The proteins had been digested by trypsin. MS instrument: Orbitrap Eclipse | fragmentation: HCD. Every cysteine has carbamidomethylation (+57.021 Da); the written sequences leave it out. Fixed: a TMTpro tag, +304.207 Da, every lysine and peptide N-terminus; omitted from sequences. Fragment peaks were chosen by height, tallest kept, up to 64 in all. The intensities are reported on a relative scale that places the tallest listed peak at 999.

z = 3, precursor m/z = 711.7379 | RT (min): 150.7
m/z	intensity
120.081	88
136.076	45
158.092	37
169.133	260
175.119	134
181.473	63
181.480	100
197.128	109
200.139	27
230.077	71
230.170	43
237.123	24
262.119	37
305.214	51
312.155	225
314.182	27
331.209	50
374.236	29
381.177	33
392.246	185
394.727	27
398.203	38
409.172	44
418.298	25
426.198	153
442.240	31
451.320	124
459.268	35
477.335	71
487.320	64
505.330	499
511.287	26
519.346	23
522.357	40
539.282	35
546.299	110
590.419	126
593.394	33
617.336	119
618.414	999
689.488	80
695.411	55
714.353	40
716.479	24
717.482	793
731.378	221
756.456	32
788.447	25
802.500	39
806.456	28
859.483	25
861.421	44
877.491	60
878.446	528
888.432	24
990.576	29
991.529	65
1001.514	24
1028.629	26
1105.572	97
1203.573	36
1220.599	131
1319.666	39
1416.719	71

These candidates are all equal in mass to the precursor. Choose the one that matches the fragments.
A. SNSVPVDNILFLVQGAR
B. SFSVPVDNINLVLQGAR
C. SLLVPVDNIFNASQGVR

The peptide is SLLVPVDNIFNASQGVR (C). The number of matched b and y ions is 2 for A, 2 for B and 17 for C.

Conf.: 99%
Identified fragments: 175.119 = y1, 331.209 = y3, 459.268 = y4, 546.299 = y5, 617.336 = y6, 731.378 = y7, 878.446 = y8, 991.529 = y9, 1105.572 = y10, 1220.599 = y11, 1319.666 = y12, 1416.719 = y13, 392.246 = b1, 505.330 = b2, 618.414 = b3, 717.482 = b4, 1028.629 = b7, 158.092 = y1-NH3, 314.182 = y3-NH3, 442.240 = y4-NH3, 714.353 = y7-NH3, 861.421 = y8-NH3, 1203.573 = y11-NH3, 487.320 = b2-H2O, 477.335 = a2, 590.419 = a3, 689.488 = a4, 169.133 = internal VP-CO, 197.128 = internal VP, 230.077 = internal DN, 262.119 = internal FN, 312.155 = internal PVD, 426.198 = internal PVDN, 539.282 = internal PVDNI, 120.081 = imm. F, 305.214 = tag ion